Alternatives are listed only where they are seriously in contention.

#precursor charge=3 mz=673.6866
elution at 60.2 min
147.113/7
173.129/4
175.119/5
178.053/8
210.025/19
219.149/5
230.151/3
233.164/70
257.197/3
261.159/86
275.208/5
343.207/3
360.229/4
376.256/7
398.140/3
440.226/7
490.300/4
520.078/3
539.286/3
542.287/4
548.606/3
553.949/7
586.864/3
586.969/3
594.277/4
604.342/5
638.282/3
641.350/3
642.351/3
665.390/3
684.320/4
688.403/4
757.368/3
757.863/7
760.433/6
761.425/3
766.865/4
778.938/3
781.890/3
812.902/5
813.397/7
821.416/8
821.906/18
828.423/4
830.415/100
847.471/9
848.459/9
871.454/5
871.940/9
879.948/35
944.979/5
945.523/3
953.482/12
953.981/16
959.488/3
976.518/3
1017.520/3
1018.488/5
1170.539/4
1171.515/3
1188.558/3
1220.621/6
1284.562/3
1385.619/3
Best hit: IFVPARNNMQ[+0.9840]SGVNNTKK, unlikely, 35%; else IFVPARN[+0.9840]NMQSGVNNTKK, unlikely, 30%; else IFVPARNN[+0.9840]MQSGVNNTKK, unlikely, 10%; else IFVPARNNMQSGVN[+0.9840]NTKK, unlikely, 5%
Too few site-determining ions to place the modification firmly.
Observed mass: 2018.038 Da
Peak assignments for the leading candidate:
| m/z | ion |
|---|---|
| 147.113 | y1 |
| 230.151 | TK internal |
| 233.164 | a2 |
| 257.197 | y2-H2O |
| 261.159 | b2 |
| 275.208 | y2 |
| 343.207 | y6-H2O(2+) |
| 360.229 | b3 |
| 376.256 | y3 |
| 490.300 | y4 |
| 553.949 | y15(3+) |
| 586.969 | y16(3+) |
| 604.342 | y5 |
| 760.433 | y7 |
| 781.890 | y14(2+) |
| 813.397 | b15-H2O(2+) |
| 821.416 | y15-H2O(2+) |
| 821.906 | y15-NH3(2+) |
| 830.415 | y15(2+) |
| 847.471 | y8 |
| 879.948 | y16(2+) |
| 944.979 | y17-NH3(2+) |
| 953.482 | y17(2+) |
| 953.981 | y17(2+) iso1 |
| 959.488 | y9-NH3 |
| 976.518 | y9 |

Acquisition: Species listed for the study: Homo sapiens and Mus musculus. Proteolytic enzyme: trypsin. Mass spectrometer used: Q Exactive.